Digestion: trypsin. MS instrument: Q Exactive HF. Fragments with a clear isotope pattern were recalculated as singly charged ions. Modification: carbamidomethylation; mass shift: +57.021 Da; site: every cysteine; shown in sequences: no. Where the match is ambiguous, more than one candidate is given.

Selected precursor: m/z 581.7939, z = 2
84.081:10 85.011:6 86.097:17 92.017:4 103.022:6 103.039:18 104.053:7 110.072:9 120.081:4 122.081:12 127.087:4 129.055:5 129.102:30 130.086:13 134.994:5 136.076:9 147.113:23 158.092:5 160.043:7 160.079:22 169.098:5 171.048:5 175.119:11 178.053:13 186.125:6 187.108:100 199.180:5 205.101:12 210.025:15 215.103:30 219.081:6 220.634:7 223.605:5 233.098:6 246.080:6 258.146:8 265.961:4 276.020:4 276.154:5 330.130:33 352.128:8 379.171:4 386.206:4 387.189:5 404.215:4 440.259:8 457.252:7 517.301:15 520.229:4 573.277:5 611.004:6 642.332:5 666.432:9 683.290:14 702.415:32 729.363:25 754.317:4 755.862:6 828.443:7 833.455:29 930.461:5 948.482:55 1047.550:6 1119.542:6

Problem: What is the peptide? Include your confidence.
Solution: DVDMGKLQEK
Probability correct: 99%
Other candidates: n/a

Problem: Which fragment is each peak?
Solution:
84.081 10 immonium K-NH3
85.011 6 ?
86.097 17 immonium L/I
92.017 4 ?
103.022 6 ?
103.039 18 ?
104.053 7 immonium M
110.072 9 ?
120.081 4 ?
122.081 12 ?
127.087 4 ?
129.055 5 ?
129.102 30 y1-H2O
130.086 13 y1-NH3
134.994 5 ?
136.076 9 ?
147.113 23 y1
158.092 5 ?
160.043 7 ?
160.079 22 ?
169.098 5 ?
171.048 5 ?
175.119 11 ?
178.053 13 ?
186.125 6 int(GK)
187.108 100 a2
199.180 5 ?
205.101 12 ?
210.025 15 ?
215.103 30 b2
219.081 6 ?
220.634 7 ?
223.605 5 ?
233.098 6 ?
246.080 6 ?
258.146 8 y2-H2O
265.961 4 ?
276.020 4 ?
276.154 5 y2
330.130 33 b3
352.128 8 ?
379.171 4 ?
386.206 4 y3-H2O
387.189 5 y3-NH3
404.215 4 y3
440.259 8 ?
457.252 7 ?
517.301 15 y4
520.229 4 ?
573.277 5 p-NH3^2+
611.004 6 ?
642.332 5 ?
666.432 9 ?
683.290 14 ?
702.415 32 y6
729.363 25 ?
754.317 4 ?
755.862 6 ?
828.443 7 ?
833.455 29 y7
930.461 5 ?
948.482 55 y8
1047.550 6 y9
1119.542 6 ?

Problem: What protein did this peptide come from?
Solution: Nuclear segregation protein BFR1 (BFR1, P38934, Saccharomyces cerevisiae), residues 267 to 276.

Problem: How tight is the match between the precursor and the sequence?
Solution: From the calculated m/z, 581.7923, an error of +2.8 ppm follows.

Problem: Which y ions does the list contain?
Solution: y1, y2, y3, y4, y6, y7, y8 and y9.